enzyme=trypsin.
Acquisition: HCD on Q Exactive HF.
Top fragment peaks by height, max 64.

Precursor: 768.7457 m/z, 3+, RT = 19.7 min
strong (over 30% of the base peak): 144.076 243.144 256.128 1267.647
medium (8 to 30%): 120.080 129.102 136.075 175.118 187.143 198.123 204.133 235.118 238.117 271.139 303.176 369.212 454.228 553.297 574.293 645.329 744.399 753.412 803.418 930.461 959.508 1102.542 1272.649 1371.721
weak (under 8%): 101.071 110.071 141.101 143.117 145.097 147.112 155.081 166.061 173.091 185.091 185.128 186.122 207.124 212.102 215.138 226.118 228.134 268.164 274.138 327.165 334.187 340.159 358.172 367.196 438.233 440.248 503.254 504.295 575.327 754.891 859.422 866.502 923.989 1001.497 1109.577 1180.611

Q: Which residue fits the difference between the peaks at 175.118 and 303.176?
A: Between the peaks lies a gap of 128.058, matching glutamine (Q), for which the residue mass is 128.059.

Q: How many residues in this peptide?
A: The peptide is 24 residues long.

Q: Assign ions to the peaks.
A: 175.12 (y1), 303.18 (y2), 503.25 (y4), 574.29 (y5), 645.33 (y6), 744.40 (y7), 859.42 (y8), 930.46 (y9), 1001.50 (y10), 1102.54 (y11), 1272.65 (y13), 1371.72 (y14), 754.89 (y15(2+)), 803.42 (y16(2+)), 923.99 (y19(2+)), 959.51 (y20(2+)), 173.09 (b2), 274.14 (b3), 155.08 (b2-H2O), 256.13 (b3-H2O), 369.21 (b4-H2O), 440.25 (b5-H2O), 145.10 (a2), 268.16 (int GLP), 334.19 (int PHV), 504.30 (int PHVGL), 101.07 (Q immonium), 110.07 (H immonium)

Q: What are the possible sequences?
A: ATTLAAGLPHVGLTAADVAAAEQR
Estimated probability: 0.99
Runners-up: none

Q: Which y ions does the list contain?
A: y1, y2, y4, y5, y6, y7, y8, y9, y10, y11, y13, y14, y15, y16, y19 and y20.